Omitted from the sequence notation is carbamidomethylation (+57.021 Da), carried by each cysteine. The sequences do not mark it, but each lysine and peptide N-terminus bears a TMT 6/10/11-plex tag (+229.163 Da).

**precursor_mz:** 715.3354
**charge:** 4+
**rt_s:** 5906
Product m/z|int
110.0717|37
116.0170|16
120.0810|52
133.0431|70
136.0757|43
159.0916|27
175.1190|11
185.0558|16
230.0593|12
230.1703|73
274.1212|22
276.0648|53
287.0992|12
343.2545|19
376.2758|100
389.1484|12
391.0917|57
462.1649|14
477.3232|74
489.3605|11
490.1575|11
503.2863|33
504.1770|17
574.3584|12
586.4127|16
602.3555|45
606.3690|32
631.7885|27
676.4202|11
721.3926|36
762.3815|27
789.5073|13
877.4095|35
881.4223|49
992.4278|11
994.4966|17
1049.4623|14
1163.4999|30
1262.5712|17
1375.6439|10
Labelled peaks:
m/z 376.2758: y_1+
m/z 477.3232: y_2+
m/z 606.3690: y_3+
m/z 721.3926: y_4+
m/z 881.4223: y_5+
m/z 994.4966: y_6+
m/z 343.2545: b_1+
m/z 503.2863: b_2+
m/z 602.3555: b_3+
m/z 762.3815: b_4+
m/z 877.4095: b_5+
m/z 992.4278: b_6+
m/z 1049.4623: b_7+
m/z 1163.4999: b_8+
m/z 1262.5712: b_9+
m/z 1375.6439: b_10+
m/z 574.3584: a_3+
m/z 274.1212: int. LC
m/z 276.0648: int. CD
m/z 287.0992: int. N(+0.98)GN
m/z 389.1484: int. LCD
m/z 391.0917: int. CDN(+0.98)
m/z 490.1575: int. VCDN(+0.98)
m/z 504.1770: int. LCDD
m/z 133.0431: Imm-C(cam)
m/z 230.1703: intact tag
Assignment: ICVCDN(+0.98)GNVLCDDVICDETK
Probability correct: 98%
Modified residues: deamidation on N6; Calculated mass: 2857.3008 Da; Intensity explained: 74%; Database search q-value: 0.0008; Order taken from the database: C11-V14

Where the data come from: The sample was prepared from Canis lupus familiaris. Cerebrospinal fluid proteomes of healthy dogs, dogs with idiopathic epilepsy with or without antiepileptic medication, and dogs with seizures due to structural brain abnormalities were compared. Individual samples were TMT-labelled and multiplexed with a pooled internal standard. Conditions of this sample: material: cerebrospinal fluid. enzyme=trypsin. These spectra were measured on Q Exactive Plus.